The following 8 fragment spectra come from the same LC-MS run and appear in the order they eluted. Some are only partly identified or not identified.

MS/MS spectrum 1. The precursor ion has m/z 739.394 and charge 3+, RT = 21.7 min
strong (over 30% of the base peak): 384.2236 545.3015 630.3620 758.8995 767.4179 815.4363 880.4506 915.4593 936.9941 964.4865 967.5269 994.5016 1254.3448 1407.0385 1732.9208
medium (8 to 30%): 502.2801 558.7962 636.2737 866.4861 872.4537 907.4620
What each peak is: y16(2+) 880.4506; y13(2+) 758.8995; y18(2+) 994.5016; b18(2+) 964.4865; y8 967.5269; y5 630.3620; y6 767.4179; y17(2+) 936.9941; y7 866.4861
Peptide candidates: {"VKDLAGDHGQNLTVHQVDLR picked at isotope +1": "90%"}
Elemental formula: C94H155N31O31; Explained intensity: 52%; Observed mass: 2215.160 Da (M+1 peak)

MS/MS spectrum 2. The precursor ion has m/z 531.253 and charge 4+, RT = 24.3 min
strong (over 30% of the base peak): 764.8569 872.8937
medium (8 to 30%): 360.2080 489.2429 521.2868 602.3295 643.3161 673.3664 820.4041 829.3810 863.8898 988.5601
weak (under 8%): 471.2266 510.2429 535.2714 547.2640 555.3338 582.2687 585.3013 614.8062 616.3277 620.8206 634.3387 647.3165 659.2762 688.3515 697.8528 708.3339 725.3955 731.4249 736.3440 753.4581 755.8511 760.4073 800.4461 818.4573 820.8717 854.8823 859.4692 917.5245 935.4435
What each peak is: y15(2+) 872.8937; y13(2+) 764.8569; y14(2+) 829.3810; y10(2+) 643.3161; y15-H2O(2+) 863.8898; y6 820.4041; y4 535.2714; y12(2+) 736.3440; y15(3+) 582.2687; y13-H2O(2+) 755.8511; y9(2+) 614.8062; y14-NH3(2+) 820.8717; b7 708.3339; y5 634.3387; y7 935.4435; y13(3+) 510.2429; y5-H2O 616.3277
Peptide candidates: {"YTISEGGEGHRDWVSC[Carbamidomethyl]VR[Methyl]": "85%"}
Elemental formula: C90H136N28O30S; Explained intensity: 65%; Observed mass: 2120.983 Da

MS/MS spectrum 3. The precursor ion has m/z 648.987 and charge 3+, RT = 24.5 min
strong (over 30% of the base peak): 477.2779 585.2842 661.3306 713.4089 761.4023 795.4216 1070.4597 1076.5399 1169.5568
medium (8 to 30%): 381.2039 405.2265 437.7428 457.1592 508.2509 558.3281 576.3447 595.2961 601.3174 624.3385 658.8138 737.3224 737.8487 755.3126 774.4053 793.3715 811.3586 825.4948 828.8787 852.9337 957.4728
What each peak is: b9 1070.4597; y10 1076.5399; y7 761.4023; y6 624.3385; y7(2+) 381.2039; b6 755.3126; y8(2+) 437.7428; b4 508.2509
Peptide candidates: {"HQLEC[Carbamidomethyl]SLSDIHGSGYLK picked at isotope +1": "90%"}
Elemental formula: C83H130N24O28S; Explained intensity: 25%; Observed mass: 1943.939 Da (M+1 peak)

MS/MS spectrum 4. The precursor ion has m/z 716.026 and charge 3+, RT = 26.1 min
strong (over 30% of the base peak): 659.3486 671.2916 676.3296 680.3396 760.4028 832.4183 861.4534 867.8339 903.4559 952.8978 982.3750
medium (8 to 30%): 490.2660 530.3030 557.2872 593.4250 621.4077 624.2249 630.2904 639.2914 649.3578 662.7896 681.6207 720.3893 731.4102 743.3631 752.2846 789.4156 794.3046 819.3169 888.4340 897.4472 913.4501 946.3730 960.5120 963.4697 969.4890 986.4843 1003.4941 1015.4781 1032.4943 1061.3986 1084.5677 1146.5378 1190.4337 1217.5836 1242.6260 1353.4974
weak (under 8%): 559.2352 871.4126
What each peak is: y6 676.3296; y8 903.4559; y4 490.2660; y7 789.4156; y9-NH3 1015.4781; b11 1242.6260; y9 1032.4943; b10(2+) 557.2872
Peptide candidates: {"KLDEKIADAEENLGESEVR picked at isotope +1": "85%"}
Elemental formula: C89H149N25O36; Explained intensity: 23%; Observed mass: 2145.056 Da (M+1 peak)

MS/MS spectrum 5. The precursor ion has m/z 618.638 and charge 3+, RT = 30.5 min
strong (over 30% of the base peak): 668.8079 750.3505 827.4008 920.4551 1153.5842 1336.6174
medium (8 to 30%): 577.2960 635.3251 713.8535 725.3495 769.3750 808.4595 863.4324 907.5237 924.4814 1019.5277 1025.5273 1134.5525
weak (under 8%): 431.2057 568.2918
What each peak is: none
Peptide candidates: no peptide assigned
Observed mass: 1852.892 Da

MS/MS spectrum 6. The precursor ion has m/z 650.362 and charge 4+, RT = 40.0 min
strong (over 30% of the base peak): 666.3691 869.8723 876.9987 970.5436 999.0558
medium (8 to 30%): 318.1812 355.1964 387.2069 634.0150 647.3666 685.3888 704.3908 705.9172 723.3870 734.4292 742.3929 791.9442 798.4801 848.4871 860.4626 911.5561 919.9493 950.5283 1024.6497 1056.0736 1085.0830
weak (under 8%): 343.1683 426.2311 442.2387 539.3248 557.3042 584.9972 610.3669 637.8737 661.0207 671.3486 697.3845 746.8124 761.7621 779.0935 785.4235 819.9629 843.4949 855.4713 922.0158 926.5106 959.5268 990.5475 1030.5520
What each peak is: y18(3+) 666.3691; y18(2+) 999.0558; y16(2+) 876.9987; y13(2+) 734.4292; y20(3+) 723.3870; y17(2+) 950.5283; y19(2+) 1056.0736; y14(2+) 791.9442; y15(2+) 848.4871; y19(3+) 704.3908; b3 318.1812; y17(3+) 634.0150; y18-NH3(2+) 990.5475; y16(3+) 584.9972
Peptide candidates: {"VFAIGNPFGLDH[Carbamidomethyl]TLTTGVISGLRR": "20%", "VFAIGNPFGLD[Carbamidomethyl]HTLTTGVISGLRR": "15%"}
Same sequence; the site is what is uncertain.
Observed mass: 2597.419 Da

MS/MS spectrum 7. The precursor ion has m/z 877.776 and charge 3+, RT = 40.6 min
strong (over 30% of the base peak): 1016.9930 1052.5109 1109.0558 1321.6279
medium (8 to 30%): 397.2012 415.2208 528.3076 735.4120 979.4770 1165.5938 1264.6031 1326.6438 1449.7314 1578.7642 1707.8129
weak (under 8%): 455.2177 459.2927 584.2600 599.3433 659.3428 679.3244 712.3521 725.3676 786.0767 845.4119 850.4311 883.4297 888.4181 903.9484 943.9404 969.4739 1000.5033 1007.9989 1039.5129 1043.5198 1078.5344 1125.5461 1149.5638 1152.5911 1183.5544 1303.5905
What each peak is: y18(2+) 1016.9930; y19(2+) 1052.5109; y12 1321.6279; y20(2+) 1109.0558; y13 1449.7314; b4 415.2208; y15 1707.8129; y11 1264.6031; y21(2+) 1165.5938; b5 528.3076; y14 1578.7642; y6 735.4120; y8 979.4770; y9 1078.5344; y19-H2O(2+) 1043.5198; y16(2+) 903.9484; internal PEVEEK 712.3521; y13(2+) 725.3676; y7 850.4311; internal PEVEE 584.2600; internal PEVE 455.2177; y18-H2O(2+) 1007.9989; y4 459.2927; y15-H2O(2+) 845.4119; b6 599.3433
Peptide candidates: {"[Acetyl]-ASTLIAPEVEEKGGEVEDFEQLAK": "70%"}
Observed mass: 2630.306 Da

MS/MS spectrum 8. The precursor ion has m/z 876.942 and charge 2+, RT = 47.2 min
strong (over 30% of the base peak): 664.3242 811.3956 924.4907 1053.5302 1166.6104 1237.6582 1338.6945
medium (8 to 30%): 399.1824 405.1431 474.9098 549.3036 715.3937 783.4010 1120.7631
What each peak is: y11 1338.6945; y8 1053.5302; y9 1166.6104; y7 924.4907; y5 664.3242; y10 1237.6582; y6 811.3956; y4 549.3036; internal DAW[Dioxidation] 405.1431
Peptide candidates: {"TSPETALEIFDAW[Dioxidation]IK": "85%"}
Elemental formula: C80H121N17O27; Explained intensity: 83%; Observed mass: 1751.869 Da

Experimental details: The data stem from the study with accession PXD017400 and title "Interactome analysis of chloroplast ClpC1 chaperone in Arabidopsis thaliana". Biological source: Arabidopsis thaliana. In vivo substrate trapping of the chloroplast chaperone CLPC1 in Arabidopsis thaliana. Rosette leaf extracts from plants expressing STREPII-tagged CLPC1 wild type or a Walker B trap mutant were affinity purified and analysed by gel-slice LC-MS/MS to find enriched interactors. The sample: material: rosette leaf, StrepTactin affinity eluate. Enzyme used for proteolysis: trypsin. The experiment used Q Exactive as its mass spectrometer.